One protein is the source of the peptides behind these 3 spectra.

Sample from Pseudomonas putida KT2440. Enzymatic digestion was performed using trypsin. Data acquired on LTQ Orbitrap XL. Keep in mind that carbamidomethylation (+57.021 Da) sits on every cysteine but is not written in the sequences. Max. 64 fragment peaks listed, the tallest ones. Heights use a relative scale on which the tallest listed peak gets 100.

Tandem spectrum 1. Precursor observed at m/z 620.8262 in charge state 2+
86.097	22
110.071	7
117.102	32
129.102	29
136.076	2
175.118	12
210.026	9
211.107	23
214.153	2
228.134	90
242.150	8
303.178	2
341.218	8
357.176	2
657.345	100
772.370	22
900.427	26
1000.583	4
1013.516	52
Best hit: VQLQDPAWQR
Probability: 99%
Ions assigned: immonium L/I = 86.097, y1 = 175.118, b2-NH3 = 211.107, internal QL-CO = 214.153, b2 = 228.134, internal QL = 242.150, y2 = 303.178, b3 = 341.218, internal LQD = 357.176, y5 = 657.345, y6 = 772.370, y7 = 900.427, y8 = 1013.516

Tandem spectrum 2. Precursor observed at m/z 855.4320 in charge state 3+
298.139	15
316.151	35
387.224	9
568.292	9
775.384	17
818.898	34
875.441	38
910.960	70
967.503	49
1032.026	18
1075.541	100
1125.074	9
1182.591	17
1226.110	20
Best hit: ISDVSEIALSGLEDIEGYDRLNR
Probability: 99%
Ions assigned: b3-H2O = 298.139, b3 = 316.151, y9++ = 568.292, y13++ = 775.384, y14++ = 818.898, y15++ = 875.441, y16++ = 910.960, y17++ = 967.503, y18++ = 1032.026, y19++ = 1075.541, y20++ = 1125.074, y21++ = 1182.591, y22++ = 1226.110

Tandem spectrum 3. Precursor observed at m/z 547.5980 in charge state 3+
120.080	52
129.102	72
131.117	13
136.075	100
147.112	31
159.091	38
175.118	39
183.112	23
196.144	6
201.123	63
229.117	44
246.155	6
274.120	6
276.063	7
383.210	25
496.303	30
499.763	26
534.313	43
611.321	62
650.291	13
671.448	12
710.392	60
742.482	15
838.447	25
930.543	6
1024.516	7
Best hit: LDLCDWQVDLHAR
Probability: 99%
Ions assigned: immonium W = 159.091, y1 = 175.118, a2 = 201.123, b2 = 229.117, y2 = 246.155, internal LC = 274.120, internal CD = 276.063, y3 = 383.210, y4 = 496.303, y5 = 611.321, y10++ = 650.291, y6 = 710.392, y7 = 838.447, y8 = 1024.516

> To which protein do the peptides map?
Putative glucose-6-phosphate 1-epimerase (yeaD, Q88P33).

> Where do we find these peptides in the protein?
LDLCDWQVDLHAR (121-133), ISDVSEIALSGLEDIEGYDRLNR (164-186), VQLQDPAWQR (211-220).

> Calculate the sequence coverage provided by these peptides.
Residue count: 46 covered of 284 total (16%).